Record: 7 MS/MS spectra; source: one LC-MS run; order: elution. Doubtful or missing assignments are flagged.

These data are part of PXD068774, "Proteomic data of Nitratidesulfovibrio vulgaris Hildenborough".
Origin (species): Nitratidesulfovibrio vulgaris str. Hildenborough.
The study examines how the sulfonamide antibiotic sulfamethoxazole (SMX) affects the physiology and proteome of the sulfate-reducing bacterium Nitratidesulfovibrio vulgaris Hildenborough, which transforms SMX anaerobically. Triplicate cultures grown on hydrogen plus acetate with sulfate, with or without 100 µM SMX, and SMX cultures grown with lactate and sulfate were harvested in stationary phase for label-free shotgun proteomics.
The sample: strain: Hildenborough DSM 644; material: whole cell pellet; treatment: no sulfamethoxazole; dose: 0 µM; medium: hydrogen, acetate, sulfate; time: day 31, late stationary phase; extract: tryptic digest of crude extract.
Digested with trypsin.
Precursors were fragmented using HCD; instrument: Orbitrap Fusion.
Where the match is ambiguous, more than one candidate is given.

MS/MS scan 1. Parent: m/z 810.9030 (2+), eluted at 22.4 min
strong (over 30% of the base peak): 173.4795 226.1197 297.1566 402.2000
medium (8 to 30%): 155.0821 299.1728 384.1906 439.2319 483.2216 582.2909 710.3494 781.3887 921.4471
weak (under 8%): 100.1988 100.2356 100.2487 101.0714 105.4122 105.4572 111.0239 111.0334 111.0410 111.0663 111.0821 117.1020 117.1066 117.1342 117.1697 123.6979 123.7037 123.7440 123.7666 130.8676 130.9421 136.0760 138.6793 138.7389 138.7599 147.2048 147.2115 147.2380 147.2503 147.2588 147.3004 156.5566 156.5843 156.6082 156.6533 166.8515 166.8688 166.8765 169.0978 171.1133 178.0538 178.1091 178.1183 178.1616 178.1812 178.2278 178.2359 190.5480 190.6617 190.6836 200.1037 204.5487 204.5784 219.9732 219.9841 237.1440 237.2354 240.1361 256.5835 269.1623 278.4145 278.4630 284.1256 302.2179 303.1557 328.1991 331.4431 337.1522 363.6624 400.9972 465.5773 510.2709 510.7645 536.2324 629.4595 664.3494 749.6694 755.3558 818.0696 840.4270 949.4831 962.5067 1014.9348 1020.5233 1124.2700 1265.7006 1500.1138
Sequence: VAQPAN(+0.98)GAAPAAAQPGAAS - favoured
Peak assignments: {"y5": 402.20, "y10": 840.43, "b2": 171.11, "b3": 299.17, "b6": 582.29, "b8": 710.35, "b9": 781.39, "b11": 949.48, "b12": 1020.52, "y5-H2O": 384.19, "GAA internal": 200.10, "PGA internal": 226.12, "AAP internal": 240.14, "PAN(+0.98) internal": 284.13, "AQP internal": 297.16, "PAAAQ internal": 439.23, "PAN(+0.98)GAA internal": 483.22, "immonium Q": 101.07}

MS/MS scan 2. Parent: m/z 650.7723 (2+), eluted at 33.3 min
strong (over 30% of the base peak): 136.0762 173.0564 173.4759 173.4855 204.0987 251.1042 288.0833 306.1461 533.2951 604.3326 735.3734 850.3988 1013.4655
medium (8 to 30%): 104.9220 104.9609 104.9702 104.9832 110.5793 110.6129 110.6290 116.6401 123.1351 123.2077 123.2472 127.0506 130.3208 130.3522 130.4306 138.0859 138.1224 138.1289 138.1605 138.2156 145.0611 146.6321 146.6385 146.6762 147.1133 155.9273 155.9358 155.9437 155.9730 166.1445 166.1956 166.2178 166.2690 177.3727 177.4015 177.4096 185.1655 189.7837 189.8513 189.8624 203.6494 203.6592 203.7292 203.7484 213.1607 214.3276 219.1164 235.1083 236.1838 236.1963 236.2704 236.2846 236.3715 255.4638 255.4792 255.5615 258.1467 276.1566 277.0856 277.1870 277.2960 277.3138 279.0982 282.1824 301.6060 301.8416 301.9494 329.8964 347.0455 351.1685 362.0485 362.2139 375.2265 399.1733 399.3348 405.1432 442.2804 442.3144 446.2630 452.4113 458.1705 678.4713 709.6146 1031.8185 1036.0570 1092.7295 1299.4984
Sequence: GDDYDMASAVEK - secure
Peak assignments: {"y1": 147.11, "y2": 276.16, "y3": 375.23, "y4": 446.26, "y5": 533.30, "y6": 604.33, "y7": 735.37, "y8": 850.40, "y9": 1013.47, "b2": 173.06, "b3": 288.08, "y2-H2O": 258.15, "a2": 145.06, "DMAS internal": 405.14, "immonium Y": 136.08}

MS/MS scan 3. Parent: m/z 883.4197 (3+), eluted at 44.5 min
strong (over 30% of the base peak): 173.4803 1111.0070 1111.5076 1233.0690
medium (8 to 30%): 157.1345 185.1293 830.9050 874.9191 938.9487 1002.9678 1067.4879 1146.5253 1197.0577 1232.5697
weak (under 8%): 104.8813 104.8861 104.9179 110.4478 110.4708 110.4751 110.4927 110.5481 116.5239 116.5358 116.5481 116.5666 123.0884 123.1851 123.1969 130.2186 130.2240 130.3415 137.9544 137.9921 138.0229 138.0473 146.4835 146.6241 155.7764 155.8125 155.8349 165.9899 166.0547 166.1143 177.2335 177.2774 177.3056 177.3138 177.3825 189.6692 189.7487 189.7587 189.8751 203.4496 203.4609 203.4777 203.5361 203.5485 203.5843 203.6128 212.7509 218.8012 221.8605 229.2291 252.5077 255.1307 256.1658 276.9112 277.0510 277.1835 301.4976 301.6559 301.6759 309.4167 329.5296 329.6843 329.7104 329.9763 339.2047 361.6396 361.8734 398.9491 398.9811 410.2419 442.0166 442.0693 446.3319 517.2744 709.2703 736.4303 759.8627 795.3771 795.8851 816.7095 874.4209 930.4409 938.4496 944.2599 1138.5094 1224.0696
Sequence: AIATASEEQSAASEQIN(+0.98)RGTDEVNR - favoured; alternatively AIATASEEQSAASEQ(+0.98)INRGTDEVNR - outside chance
The fragments leave the site open.
Peak assignments, taking the likeliest candidate: {"y4": 517.27, "y13^2": 759.86, "y14^2": 795.38, "y15^2": 830.91, "y16^2": 874.42, "y17^2": 938.45, "y18^2": 1002.97, "y19^2": 1067.49, "y20^2": 1111.01, "y21^2": 1146.53, "y22^2": 1197.06, "y23^2": 1232.57, "b2": 185.13, "b3": 256.17, "y23-NH3^2": 1224.07, "b4-H2O": 339.20, "b5-H2O": 410.24, "a2": 157.13, "y14^2 isotope": 795.89, "y16^2 isotope": 874.92, "y17^2 isotope": 938.95, "y20^2 isotope": 1111.51, "y23^2 isotope": 1233.07}

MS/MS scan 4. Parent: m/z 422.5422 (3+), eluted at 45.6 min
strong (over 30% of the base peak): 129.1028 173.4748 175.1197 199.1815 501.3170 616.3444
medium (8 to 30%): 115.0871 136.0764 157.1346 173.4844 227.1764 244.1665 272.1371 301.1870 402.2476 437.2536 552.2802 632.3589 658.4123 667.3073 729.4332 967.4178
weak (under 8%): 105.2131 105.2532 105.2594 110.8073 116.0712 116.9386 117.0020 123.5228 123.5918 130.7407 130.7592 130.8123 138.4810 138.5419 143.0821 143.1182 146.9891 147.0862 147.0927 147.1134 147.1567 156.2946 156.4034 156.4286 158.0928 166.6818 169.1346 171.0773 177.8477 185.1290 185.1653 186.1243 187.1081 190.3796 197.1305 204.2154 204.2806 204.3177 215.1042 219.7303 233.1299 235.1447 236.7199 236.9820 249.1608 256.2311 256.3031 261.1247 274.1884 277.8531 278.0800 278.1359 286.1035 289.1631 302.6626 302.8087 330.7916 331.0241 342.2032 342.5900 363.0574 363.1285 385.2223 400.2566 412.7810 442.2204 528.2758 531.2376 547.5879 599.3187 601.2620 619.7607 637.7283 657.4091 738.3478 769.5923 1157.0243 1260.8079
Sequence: LGKNDADDYVR - secure
Peak assignments: {"y1": 175.12, "y2": 274.19, "y3": 437.25, "y4": 552.28, "y5": 667.31, "y6": 738.35, "y8": 967.42, "b5": 528.28, "b6": 599.32, "y1-NH3": 158.09, "a2": 143.12, "immonium Y": 136.08}

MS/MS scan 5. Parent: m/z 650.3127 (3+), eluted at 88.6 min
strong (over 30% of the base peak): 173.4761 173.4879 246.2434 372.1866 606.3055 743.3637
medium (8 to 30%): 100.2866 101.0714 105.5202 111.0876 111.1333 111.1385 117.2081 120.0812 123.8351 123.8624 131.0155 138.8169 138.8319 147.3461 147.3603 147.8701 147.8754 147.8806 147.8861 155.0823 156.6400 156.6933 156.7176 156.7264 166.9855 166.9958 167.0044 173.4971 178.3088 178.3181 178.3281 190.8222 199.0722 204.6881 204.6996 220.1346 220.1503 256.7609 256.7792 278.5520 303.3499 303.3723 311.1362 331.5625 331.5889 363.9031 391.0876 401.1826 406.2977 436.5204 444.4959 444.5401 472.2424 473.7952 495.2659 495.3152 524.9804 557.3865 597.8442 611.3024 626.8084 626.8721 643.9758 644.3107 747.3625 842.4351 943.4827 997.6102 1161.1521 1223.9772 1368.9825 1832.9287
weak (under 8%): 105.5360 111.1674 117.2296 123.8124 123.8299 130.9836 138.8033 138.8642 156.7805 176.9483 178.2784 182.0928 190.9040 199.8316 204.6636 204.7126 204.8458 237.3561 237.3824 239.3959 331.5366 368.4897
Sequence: QAQQGVDFMTVHC(+57.02)GLTR picked at isotope +1 - probable
Peak assignments: {"y5": 606.31, "y6": 743.36, "y6^2": 372.19, "y7": 842.44, "y8": 943.48, "y8^2": 472.24, "y10^2": 611.30, "b2-H2O": 182.09, "b3-NH3": 311.14, "a1": 101.07, "precursor-H2O^3": 643.98, "precursor-NH3^3": 644.31, "immonium F": 120.08}

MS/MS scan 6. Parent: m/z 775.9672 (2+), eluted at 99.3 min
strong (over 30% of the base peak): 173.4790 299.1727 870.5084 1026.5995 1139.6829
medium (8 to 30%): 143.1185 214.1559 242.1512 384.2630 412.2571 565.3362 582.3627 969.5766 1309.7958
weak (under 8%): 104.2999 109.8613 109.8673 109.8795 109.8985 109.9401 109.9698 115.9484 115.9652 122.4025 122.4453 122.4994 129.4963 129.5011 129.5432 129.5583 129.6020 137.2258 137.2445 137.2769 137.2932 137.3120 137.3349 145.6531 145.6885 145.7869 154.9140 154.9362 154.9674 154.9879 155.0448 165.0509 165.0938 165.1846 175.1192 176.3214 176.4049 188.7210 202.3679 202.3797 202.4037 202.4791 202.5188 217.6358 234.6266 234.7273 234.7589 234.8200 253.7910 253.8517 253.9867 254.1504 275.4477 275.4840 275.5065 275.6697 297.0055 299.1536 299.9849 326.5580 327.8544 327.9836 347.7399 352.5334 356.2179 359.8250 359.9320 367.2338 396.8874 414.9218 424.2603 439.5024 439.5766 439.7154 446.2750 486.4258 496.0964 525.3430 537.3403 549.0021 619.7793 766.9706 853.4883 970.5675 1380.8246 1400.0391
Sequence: (+57.02)-LAGLLGVPVVETVAR - probable
Peak assignments: {"y1": 175.12, "y4": 446.28, "y8": 870.51, "y9": 969.58, "y10": 1026.60, "y11": 1139.68, "y13": 1309.80, "y14": 1380.82, "b2": 242.15, "b3": 299.17, "b4": 412.26, "b5": 525.34, "b6": 582.36, "y8-NH3": 853.49, "a1": 143.12, "a2": 214.16, "a4": 384.26, "precursor-H2O^2": 766.97, "GVP internal": 254.15, "LGVP internal": 367.23}

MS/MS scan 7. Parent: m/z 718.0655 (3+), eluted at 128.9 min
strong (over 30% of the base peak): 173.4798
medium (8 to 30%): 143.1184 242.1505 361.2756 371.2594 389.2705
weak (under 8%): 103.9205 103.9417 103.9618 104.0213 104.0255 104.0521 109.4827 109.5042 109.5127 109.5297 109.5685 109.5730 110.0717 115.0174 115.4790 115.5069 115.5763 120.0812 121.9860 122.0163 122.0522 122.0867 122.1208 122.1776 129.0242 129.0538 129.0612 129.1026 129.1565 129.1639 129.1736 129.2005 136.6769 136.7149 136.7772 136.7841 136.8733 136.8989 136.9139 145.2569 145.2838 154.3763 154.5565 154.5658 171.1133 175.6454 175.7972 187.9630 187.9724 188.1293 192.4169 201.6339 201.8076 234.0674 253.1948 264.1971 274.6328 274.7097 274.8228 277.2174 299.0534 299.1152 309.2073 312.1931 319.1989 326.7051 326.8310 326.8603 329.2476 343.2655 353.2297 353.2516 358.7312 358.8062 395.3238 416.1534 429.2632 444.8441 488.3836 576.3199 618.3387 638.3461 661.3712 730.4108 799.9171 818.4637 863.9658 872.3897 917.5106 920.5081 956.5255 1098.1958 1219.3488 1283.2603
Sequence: AVAALKDVC(+57.02)IH(+57.02)VISLADTAK - outside chance; alternatively AVAALKD(+57.02)VC(+57.02)IHVISLADTAK - outside chance
The fragments leave the site open.
Peak assignments, taking the likeliest candidate: {"y3": 319.20, "y8": 818.46, "y14^2": 799.92, "y15^2": 863.97, "y16^2": 920.51, "b2": 171.11, "b3": 242.15, "b17^2": 917.51, "y1-H2O": 129.10, "a2": 143.12, "immonium H": 110.07}